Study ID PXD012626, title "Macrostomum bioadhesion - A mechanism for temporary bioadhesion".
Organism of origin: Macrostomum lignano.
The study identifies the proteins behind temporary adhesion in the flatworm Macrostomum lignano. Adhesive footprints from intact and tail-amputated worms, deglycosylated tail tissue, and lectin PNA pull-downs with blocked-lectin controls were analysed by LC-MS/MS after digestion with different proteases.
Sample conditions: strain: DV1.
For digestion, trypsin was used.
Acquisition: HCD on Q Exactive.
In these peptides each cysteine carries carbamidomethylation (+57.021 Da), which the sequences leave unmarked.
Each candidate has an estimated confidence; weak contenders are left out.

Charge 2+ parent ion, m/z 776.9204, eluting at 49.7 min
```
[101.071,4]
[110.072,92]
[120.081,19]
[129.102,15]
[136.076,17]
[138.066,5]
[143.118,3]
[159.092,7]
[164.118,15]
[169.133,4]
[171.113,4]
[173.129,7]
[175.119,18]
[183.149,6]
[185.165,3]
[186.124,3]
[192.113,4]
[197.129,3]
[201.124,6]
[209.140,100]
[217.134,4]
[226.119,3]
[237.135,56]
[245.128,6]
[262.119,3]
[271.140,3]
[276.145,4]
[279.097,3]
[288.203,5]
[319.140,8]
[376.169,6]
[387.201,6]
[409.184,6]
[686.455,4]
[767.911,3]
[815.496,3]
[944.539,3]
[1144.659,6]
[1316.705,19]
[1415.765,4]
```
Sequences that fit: {"HVGDSLEETLALIR": "99%"}
PTMs: none
Calculated monoisotopic mass: 1551.8257 Da
Precursor mass error: +0.4 ppm
Bonds covered: 8 of 13
Measured neutral mass: 1551.826 Da
Stretches of unproven order: G3-D4, S5-L6, T9-L12
Ion assignments: 175.12 -> y1 | 288.20 -> y2 | 686.46 -> y6 | 815.50 -> y7 | 944.54 -> y8 | 1144.66 -> y10 | 1316.71 -> y12 | 1415.77 -> y13 | 237.14 -> b2 | 409.18 -> b4 | 276.15 -> b3-H2O | 209.14 -> a2 | 767.91 -> precursor-H2O²⁺ | 173.13 -> int(SL-CO) | 201.12 -> int(SL) | 110.07 -> imm(H)